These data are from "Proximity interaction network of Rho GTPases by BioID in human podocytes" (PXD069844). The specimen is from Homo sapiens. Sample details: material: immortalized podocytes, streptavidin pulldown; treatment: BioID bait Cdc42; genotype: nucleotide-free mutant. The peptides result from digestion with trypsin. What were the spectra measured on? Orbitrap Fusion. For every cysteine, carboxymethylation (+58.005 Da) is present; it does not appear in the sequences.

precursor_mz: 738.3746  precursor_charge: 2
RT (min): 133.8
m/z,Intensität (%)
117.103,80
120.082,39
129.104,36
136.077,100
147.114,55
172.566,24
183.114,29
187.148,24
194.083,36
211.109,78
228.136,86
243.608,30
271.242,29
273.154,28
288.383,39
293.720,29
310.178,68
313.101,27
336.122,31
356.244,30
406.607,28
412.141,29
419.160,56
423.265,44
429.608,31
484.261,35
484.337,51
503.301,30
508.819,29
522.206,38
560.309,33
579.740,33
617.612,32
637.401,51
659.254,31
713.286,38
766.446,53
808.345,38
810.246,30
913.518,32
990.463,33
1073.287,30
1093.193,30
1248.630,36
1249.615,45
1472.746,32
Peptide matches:
#1 VQGDYFETLLYK (99%)
Chemical formula: C70H102N14O21; Calculated monoisotopic mass: 1474.7344 Da; Precursor mass error: +0.2 ppm; Cleavages seen: 7 of 11; Observed mass: 1474.735 Da; Order not shown by the fragments: V1-Q2, G3-Y5, T8-L9
Matched peaks: 120.082: imm. F, 129.104: y1-18, 136.077: imm. Y, 147.114: y1, 211.109: b2-17, 228.136: b2, 310.178: y2, 336.122: int GDY, 423.265: y3, 637.401: y5, 766.446: y6, 913.518: y7, 1248.630: y10